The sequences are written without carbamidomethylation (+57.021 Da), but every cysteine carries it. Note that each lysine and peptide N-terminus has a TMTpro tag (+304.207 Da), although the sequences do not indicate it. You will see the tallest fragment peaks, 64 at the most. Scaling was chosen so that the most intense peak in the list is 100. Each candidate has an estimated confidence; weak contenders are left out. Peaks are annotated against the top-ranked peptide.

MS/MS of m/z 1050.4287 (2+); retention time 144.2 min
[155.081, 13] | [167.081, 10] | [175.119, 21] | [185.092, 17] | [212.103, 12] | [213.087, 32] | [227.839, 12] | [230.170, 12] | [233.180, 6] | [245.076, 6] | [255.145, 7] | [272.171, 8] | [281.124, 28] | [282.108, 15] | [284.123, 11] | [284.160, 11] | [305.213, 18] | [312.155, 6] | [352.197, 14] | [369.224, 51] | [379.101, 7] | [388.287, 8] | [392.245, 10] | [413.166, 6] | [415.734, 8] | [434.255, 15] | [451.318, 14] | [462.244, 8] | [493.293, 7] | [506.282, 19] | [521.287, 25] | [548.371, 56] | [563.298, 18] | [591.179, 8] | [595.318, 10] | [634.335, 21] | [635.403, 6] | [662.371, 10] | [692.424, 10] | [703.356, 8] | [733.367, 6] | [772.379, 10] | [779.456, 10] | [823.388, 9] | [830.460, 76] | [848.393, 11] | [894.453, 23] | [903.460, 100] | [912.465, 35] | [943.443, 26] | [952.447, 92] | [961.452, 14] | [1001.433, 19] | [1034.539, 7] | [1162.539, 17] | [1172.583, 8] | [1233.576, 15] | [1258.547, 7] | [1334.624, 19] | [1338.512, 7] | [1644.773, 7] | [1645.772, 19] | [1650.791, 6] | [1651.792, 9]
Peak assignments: 451.318 y1 +K, 548.371 y2 +P, 635.403 y3 +S, 692.424 y4 +G, 779.456 y5 +S, 434.255 b1 +E, 563.298 b2 +E, 634.335 b3 +A, 1034.539 y8-H3PO4, 703.356 b4-H3PO4, 1001.433 p-H3PO4++, 305.213 intact tag
Putative IDs:
1. EEAS(ph)S(ph)GS(ph)ESGSPK - 0.95
Modified residues: phosphorylation on S4, phosphorylation on S5 and phosphorylation on S7
Chemical formula: C64[13C]14H131N16[15N]4O40P3
Theoretical neutral mass: 2098.8395 Da
Mass error: +1.6 ppm
Protein match: Chromodomain-helicase-DNA-binding protein 2 (CHD2, O14647)
Protein positions: 126-138
Protein's organism: Homo sapiens
Order taken from the database: S4-E8

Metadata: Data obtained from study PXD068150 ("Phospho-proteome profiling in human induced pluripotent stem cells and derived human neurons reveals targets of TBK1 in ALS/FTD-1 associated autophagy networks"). The material is from Homo sapiens. The sample: method: TMTpro 18-plex, Orbitrap HCD MS2. The protein sample was treated with trypsin for digestion. Fragmentation by HCD.